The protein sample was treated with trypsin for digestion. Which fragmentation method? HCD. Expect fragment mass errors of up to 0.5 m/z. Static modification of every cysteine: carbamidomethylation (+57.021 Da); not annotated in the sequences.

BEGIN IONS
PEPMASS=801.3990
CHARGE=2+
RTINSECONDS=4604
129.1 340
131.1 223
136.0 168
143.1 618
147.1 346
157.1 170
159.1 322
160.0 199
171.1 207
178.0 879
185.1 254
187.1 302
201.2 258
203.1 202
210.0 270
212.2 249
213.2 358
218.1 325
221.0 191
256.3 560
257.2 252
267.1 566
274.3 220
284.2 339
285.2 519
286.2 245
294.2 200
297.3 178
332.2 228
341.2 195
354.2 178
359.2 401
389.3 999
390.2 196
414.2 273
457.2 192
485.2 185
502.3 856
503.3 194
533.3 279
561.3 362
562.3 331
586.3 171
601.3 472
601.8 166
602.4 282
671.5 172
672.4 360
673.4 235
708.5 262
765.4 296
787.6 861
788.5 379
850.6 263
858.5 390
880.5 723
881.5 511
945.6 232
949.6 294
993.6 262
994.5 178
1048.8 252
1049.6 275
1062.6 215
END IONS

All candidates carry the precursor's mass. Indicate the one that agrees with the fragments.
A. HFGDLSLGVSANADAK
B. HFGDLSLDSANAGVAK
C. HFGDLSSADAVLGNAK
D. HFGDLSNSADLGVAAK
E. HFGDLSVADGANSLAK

C = HFGDLSSADAVLGNAK.

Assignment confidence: 99%
Peak assignments:
ion	m/z
y1	147.1
y2	218.1
y3	332.2
y4	389.3
y5	502.3
y6	601.3
y7	672.4
y8	787.6
y9	858.5
y10	945.6
b2	285.2
b4	457.2
y1-H2O	129.1
y2-NH3	201.2
b2-H2O	267.1
y4 iso1	390.2
y5 iso1	503.3
y8 iso1	788.5